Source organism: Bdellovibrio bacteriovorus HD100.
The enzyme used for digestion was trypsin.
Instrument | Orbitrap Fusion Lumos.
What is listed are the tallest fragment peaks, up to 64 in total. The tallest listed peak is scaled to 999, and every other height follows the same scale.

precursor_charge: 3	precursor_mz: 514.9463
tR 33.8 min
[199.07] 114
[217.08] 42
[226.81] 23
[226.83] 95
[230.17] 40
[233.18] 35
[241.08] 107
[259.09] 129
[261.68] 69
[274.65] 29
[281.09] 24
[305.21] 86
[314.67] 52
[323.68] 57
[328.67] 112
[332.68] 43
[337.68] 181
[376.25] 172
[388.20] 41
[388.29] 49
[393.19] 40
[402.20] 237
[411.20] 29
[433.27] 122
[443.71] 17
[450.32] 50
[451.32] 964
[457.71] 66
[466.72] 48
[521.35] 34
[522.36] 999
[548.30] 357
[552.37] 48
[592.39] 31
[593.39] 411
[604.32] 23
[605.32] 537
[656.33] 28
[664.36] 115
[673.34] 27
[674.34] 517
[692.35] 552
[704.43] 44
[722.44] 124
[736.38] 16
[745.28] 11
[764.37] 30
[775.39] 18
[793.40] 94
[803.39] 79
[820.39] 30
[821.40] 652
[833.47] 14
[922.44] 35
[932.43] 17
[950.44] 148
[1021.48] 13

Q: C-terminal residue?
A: K = lysine.

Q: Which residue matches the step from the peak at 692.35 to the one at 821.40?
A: The gap comes to 129.05. The residue that fits is glutamate (E), residue mass 129.04.

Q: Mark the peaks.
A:
451.32: y1+
522.36: y2+
261.68: y2++
593.39: y3+
722.44: y4+
376.25: b1+
433.27: b2+
548.30: b3+
605.32: b4+
692.35: b5+
821.40: b6+
950.44: b7+
1021.48: b8+
704.43: y4-H2O+
833.47: y5-H2O+
674.34: b5-H2O+
803.39: b6-H2O+
932.43: b7-H2O+
664.36: a5+
793.40: a6+
922.44: a7+
199.07: internal SE-H2O
217.08: internal SE
241.08: internal EE-H2O
259.09: internal EE
305.21: tag ion

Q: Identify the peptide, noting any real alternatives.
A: [TMTpro]-AGDGSEEAAK[TMTpro]
Conf.: almost certain

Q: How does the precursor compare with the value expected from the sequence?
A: That is an error of -0.8 ppm, since the calculated m/z is 514.9467.

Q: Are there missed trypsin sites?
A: Missed cleavages: none.

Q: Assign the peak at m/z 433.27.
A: The m/z 433.27 peak is b2+, meaning the first 2 residues (AG), charge 1+.